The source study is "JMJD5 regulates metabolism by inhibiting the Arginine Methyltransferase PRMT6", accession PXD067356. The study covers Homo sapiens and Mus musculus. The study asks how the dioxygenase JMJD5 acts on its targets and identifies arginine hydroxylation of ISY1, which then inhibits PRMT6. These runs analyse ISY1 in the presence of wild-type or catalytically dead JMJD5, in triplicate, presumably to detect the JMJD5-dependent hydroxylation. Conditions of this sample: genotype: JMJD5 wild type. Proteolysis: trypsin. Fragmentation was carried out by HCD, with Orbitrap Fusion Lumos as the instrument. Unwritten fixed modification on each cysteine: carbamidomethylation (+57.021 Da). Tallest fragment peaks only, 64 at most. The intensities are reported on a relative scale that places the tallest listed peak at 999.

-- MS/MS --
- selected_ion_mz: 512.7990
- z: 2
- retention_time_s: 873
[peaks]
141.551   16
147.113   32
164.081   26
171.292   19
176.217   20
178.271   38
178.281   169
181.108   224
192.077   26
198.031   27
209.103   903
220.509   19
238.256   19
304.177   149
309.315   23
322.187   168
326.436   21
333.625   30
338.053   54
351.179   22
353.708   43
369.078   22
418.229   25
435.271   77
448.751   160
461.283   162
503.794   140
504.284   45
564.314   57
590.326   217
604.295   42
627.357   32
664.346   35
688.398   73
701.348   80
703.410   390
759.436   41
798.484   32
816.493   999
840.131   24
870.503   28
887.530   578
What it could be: {"HALLEGRTK": "99%"}
Monoisotopic mass: 1023.5825 Da | Matched intensity: 79% | From protein: Alpha-2-macroglobulin receptor-associated protein (LRPAP1, P30533) | Species: Homo sapiens | Neutral mass: 1023.583 Da | Residues the ladder does not order: G6-T8
Annotated peaks:
ion	m/z
y1	147.113
y4	461.283
y5	590.326
y6	703.410
y7	816.493
y8	887.530
b2	209.103
b3	322.187
b4	435.271
b5	564.314
y7-H2O	798.484
y8-NH3	870.503
b3-H2O	304.177
a2	181.108
p-H2O^2	503.794
p-NH3^2	504.284